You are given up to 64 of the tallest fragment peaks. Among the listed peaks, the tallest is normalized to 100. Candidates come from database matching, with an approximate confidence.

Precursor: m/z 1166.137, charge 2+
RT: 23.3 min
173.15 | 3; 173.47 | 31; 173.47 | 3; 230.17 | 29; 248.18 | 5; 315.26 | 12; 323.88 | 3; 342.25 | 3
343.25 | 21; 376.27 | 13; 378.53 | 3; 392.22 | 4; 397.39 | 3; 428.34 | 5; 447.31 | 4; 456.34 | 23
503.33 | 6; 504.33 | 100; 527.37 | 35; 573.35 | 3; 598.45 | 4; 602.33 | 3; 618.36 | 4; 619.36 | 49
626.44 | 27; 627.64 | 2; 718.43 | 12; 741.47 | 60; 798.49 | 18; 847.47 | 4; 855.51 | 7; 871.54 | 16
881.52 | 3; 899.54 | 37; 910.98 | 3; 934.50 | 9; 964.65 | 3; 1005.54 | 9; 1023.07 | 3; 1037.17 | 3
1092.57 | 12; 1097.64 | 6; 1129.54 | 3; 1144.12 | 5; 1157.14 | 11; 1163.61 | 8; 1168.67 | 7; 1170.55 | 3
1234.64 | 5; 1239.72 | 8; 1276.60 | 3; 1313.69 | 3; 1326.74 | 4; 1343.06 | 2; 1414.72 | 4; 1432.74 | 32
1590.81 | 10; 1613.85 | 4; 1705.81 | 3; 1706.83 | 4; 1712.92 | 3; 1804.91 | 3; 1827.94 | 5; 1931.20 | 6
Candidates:
1. (tmt)-LLAVDGTPTAASASEVN(deam)GAK(tmt)	99%
Chemical formula: C95[13C]8H173N23[15N]2O35; Intensity explained: 83%; Backbone bonds with an ion: 18 of 19; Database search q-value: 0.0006; Protein: PWWP domain-containing protein (CTHT_0009460, G0S0B8); Location: 463-482; Protein's organism: Chaetomium thermophilum; Residues whose order the peaks leave open: P8-T9
Matched peaks:
- 504.33: y3
- 741.47: b5
- 619.36: y4
- 899.54: b7
- 527.37: b3
- 1432.74: y13
- 230.17: tag ion
- 626.44: b4
- 456.34: b2
- 343.25: b1
- 798.49: b6
- 871.54: a7
- 376.27: y1
- 718.43: y5
- 1092.57: y9
- 315.26: a1
- 1157.14: precursor-H2O++
- 1590.81: y15
- 934.50: y7
- 1005.54: y8
- 1163.61: y10
- 1239.72: b11
- 1168.67: b10
- 1097.64: b9
- 1234.64: y11
- 1827.94: b17
- 428.34: a2
- 1613.85: b15
- 447.31: y2
- 598.45: a4
- 1326.74: b12
- 847.47: y6
- 602.33: y4-NH3
- 1712.92: b16
- 881.52: b7-H2O
- 1804.91: y17

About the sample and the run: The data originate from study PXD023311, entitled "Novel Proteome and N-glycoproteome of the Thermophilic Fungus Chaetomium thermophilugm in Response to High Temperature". The biological source of the sample is Thermochaetoides thermophila. Recorded for this sample: strain: CGMCC 3.17990; material: mycelium; medium: CCM medium; time: 3 days growth; temperature: 30, 50 and 55 °C mixed in one TMT set; fraction: 12. Proteins were cut into peptides with trypsin. The measurements used Q Exactive Plus as the mass spectrometer and HCD for fragmentation.